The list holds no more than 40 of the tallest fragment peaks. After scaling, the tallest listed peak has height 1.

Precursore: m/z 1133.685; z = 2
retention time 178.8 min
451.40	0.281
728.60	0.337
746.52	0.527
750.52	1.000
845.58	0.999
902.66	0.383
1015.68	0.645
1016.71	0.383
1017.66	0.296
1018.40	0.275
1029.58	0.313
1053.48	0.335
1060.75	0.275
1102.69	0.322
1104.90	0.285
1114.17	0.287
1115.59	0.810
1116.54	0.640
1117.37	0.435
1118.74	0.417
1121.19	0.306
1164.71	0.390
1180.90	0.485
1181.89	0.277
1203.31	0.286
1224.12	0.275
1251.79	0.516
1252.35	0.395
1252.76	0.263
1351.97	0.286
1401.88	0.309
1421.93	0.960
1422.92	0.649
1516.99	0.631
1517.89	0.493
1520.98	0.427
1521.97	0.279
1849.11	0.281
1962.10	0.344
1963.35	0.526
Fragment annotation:
m/z 451.40: y1 +K[iTRAQ8plex]
m/z 750.52: y3 +WL
m/z 1164.71: y6 +WID
m/z 1251.79: y7 +S
m/z 1421.93: y9 +GL
m/z 1520.98: y10 +V
m/z 1849.11: y13 +QSL
m/z 746.52: b4
m/z 845.58: b5 +V
m/z 902.66: b6 +G
m/z 1015.68: b7 +L
m/z 1102.69: b8 +S
m/z 1401.88: b10 +WI
m/z 1516.99: b11 +D
m/z 728.60: b4-H2O
m/z 1016.71: b7 isotope
m/z 1422.92: y9 isotope
m/z 1517.89: b11 isotope
m/z 1521.97: y10 isotope
Candidate: [iTRAQ8plex]-IQSLVGLSWIDWLK[iTRAQ8plex] - 99%
Elemental formula: C94[13C]14H172N24[15N]2O26 | Calculated monoisotopic mass: 2265.3346 Da | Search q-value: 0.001 | Protein: Phosphatidylinositol 4,5-bisphosphate 3-kinase catalytic subunit beta isoform (Pik3cb, Q8BTI9) | Protein positions: 154-167 | Order taken from the database: Q2-L4, W9-I10, W12-L13

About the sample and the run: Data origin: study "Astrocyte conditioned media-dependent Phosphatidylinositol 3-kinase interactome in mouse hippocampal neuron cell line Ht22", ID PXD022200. The sample derives from Mus musculus. The study asks which proteins bind neuronal PI3K in response to astrocyte-secreted signals. Light formalin crosslinking, p85 PI3K immunoprecipitation, urea denaturation, TCEP/4-vinylpyridine, trypsin digest, iTRAQ 8plex, pooled; C18 pH 2 cleanup plus high-pH RP fractions; 260-min nano-LC C18, Orbitrap Fusion SPS-MS3 reporter quantification. Recorded for this sample: strain: Ht22; material: cells; extract: PI3K p85 immunoprecipitate; mixed channels: astrocyte conditioned media x3, cell-free media x3, blocking-peptide negative control. Digestion enzyme: trypsin. Mass spectrometer Orbitrap Fusion, fragmentation CID. MS2 resolution: low (0.5 m/z tolerance).